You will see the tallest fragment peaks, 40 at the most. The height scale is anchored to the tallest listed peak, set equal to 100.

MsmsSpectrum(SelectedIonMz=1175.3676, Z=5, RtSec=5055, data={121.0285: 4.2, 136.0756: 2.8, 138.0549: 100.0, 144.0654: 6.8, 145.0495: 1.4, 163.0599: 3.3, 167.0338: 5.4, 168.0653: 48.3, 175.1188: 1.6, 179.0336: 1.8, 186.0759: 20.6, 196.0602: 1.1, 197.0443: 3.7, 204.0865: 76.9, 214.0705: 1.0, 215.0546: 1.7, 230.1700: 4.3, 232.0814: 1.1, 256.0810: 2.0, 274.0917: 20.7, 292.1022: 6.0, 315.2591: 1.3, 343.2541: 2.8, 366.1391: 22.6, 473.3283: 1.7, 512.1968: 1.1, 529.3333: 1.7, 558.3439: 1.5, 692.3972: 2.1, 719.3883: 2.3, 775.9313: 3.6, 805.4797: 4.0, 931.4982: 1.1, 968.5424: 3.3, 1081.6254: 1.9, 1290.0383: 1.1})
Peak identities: nothing assigned
Candidates, best first: none found

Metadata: The specimen is from Homo sapiens. The sample: run type: fraction series; material: corneal stroma tissue (surgical lenticule); clinical group: myopia; tmt channels: low myopia (3 pools) and high myopia (3 pools); fraction: fraction 14. The protein sample was treated with trypsin for digestion. Precursors were fragmented using HCD; instrument: Q Exactive.